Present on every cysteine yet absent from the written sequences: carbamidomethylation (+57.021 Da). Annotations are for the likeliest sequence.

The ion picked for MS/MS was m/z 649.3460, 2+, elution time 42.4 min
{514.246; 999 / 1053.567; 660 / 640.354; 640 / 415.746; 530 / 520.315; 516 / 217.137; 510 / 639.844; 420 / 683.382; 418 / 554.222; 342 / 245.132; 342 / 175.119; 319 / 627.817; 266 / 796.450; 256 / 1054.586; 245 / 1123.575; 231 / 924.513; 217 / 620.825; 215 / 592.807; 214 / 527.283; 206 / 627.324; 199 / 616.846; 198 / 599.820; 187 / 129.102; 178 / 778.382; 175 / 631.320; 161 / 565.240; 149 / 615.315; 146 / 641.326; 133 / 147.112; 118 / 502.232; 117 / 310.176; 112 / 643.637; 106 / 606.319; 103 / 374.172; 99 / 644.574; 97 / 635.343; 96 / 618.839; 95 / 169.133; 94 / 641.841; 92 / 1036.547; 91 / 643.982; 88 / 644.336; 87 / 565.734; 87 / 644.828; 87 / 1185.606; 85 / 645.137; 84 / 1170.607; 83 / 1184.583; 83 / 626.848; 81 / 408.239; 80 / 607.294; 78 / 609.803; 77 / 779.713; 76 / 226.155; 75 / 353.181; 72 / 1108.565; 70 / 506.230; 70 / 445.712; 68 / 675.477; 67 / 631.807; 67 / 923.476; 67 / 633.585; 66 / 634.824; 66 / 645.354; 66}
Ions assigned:
| m/z | ion |
|---|---|
| 147.112 | y1 |
| 310.176 | y2 |
| 520.315 | y4 |
| 683.382 | y5 |
| 796.450 | y6 |
| 924.513 | y7 |
| 1053.567 | y8 |
| 527.283 | y8++ |
| 1184.583 | y9 |
| 592.807 | y9++ |
| 245.132 | b2 |
| 374.172 | b3 |
| 502.232 | b4 |
| 615.315 | b5 |
| 778.382 | b6 |
| 129.102 | y1-H2O |
| 1036.547 | y8-NH3 |
| 217.137 | a2 |
| 640.354 | prec-H2O++ |
Potential peptides: {"IMEQLYPLYK": "very strong, 99%"}
Monoisotopic mass: 1296.6788 Da
Precursor mass error: -1.0 ppm
Intensity explained: 42%

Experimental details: Sample conditions: run type: standard. The fragments were produced by HCD. No biological sample was used; the peptides were synthesised.